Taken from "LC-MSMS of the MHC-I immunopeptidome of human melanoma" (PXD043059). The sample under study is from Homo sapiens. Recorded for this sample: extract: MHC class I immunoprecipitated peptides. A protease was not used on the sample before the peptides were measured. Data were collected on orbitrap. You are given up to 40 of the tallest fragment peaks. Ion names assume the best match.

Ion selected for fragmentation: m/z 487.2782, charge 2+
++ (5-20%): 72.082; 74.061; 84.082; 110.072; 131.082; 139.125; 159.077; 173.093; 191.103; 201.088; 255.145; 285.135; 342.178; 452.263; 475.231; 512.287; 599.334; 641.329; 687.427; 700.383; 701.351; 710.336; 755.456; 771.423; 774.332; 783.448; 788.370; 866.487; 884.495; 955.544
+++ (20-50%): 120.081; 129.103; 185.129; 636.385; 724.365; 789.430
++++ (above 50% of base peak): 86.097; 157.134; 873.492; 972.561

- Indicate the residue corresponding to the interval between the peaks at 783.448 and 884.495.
  The peaks are 101.047 apart, matching threonine (T) with residue mass 101.048.

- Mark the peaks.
  72.08  immonium V
74.06  immonium T
84.08  immonium K-NH3
86.10  immonium L/I
110.07  immonium H
120.08  immonium F
157.13  a2
173.09  y2-H2O
185.13  b2
191.10  y2
285.14  internal-HF
452.26  internal-SKVH
475.23  y4
636.39  b6
755.46  a7
771.42  y7-H2O
783.45  b7
789.43  y7
866.49  b8-H2O
884.50  b8

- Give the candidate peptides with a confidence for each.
  ALSKVHFTA (confidence 99%)

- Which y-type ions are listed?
  y2, y4 and y7.